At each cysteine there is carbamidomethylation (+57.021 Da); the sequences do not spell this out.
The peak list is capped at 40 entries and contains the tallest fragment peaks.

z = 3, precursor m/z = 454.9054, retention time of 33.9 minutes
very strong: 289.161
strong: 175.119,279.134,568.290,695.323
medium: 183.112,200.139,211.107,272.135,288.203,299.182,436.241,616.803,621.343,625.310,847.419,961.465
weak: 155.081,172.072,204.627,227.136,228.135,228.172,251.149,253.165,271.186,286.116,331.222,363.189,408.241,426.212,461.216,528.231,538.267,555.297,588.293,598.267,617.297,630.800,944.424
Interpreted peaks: {"y1 +R": 175.119, "y2 +N": 289.161, "y4 +GD": 461.216, "y5 +H": 598.267, "y6 +P": 695.323, "y7(2+) +R": 426.212, "y10(2+) +GNL": 568.290, "y11(2+) +N": 625.310, "b2 +LN": 228.135, "y2-17": 272.135, "y11-17(2+)": 616.803, "b2-17": 211.107, "a2": 200.139, "internal-NG": 172.072, "internal-NGN": 286.116}
ID: LNGNLRPHGDNR
Confidence: 0.99
Chemical formula: C55H91N23O18
Monoisotopic mass: 1361.6912 Da
Precursor error: +2.3 ppm
Backbone bonds with an ion: 8 of 11
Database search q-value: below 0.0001
Protein's organism: Homo sapiens
Residues whose order the peaks leave open: G3-L5, G9-D10

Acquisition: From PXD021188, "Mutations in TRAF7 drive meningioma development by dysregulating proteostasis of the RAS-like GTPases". Organism: Homo sapiens. Sample details: material: primary meningeal cells; extract: tryptic digest, total proteome. The proteins were cleaved with trypsin. Acquired on Q Exactive HF.